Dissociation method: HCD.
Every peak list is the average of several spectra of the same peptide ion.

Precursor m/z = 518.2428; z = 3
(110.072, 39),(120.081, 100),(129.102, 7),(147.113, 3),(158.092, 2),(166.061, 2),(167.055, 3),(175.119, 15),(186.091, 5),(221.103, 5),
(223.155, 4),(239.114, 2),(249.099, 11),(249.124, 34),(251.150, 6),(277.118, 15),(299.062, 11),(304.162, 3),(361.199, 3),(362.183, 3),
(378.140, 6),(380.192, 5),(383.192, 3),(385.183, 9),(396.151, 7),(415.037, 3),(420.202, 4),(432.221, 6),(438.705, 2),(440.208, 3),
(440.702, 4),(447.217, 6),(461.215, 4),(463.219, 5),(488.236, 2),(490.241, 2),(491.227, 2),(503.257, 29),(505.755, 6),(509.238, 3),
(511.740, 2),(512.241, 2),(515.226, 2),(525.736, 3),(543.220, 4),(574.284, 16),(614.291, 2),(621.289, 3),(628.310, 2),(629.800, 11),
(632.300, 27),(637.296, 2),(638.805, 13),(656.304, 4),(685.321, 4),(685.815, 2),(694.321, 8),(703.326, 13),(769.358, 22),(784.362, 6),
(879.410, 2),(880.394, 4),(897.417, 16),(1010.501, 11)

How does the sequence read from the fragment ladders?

Since the precursor at m/z 518.2428 has charge 3+, its neutral mass is 1551.707 Da.

Here is the y series, read from the C-terminus and starting from water plus a proton (19.018):
y1 175.119: +156.101 = R
y2 304.162: +129.043 = E
y3 432.221: +128.059 = Q
y4 503.257: +71.036 = A
y5 632.300: +129.043 = E
y6 769.358: +137.058 = H
y7 897.417: +128.059 = Q
y8 1010.501: +113.084 = L/I
The whole peptide (MH+) lies 542.21 above the last y ion, matching a gap (residues unknown)

From a start of one proton (1.007), the b ions read from the N-terminal end:
b2 277.118: +276.111 = perhaps E + F (order unknown)
b4 543.220: +266.102 = perhaps E + H (order unknown)
b5 656.304: +113.084 = L/I
b6 784.362: +128.058 = Q

That gives {276.111}{266.102}LQHEAQER; these steps do not settle the rest. L stands for leucine or isoleucine, which have the same mass.

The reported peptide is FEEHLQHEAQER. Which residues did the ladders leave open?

Gap 276.111 -> FE (276.111)
Gap 266.102 -> EH (266.102)
Whole peptide: calculated 1551.707 Da, measured 1551.707.

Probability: 0.99
Fragment assignments:
175.119: y1
304.162: y2
432.221: y3
503.257: y4
632.300: y5
769.358: y6
385.183: y6++
897.417: y7
1010.501: y8
505.755: y8++
574.284: y9++
383.192: y9+++
638.805: y10++
703.326: y11++
277.118: b2
543.220: b4
656.304: b5
784.362: b6
461.215: b7++
525.736: b8++
158.092: y1-NH3
614.291: y5-H2O
879.410: y7-H2O
880.394: y7-NH3
440.208: y7-H2O++
440.702: y7-NH3++
629.800: y10-H2O++
694.321: y11-H2O++
249.124: a2
515.226: a4
628.310: a5
512.241: parent-H2O+++
223.155: internal HL-CO
251.150: internal HL
362.183: internal EHL-H2O
378.140: internal EEH-H2O
380.192: internal EHL
396.151: internal EEH
509.238: internal EEHL
110.072: H immonium
120.081: F immonium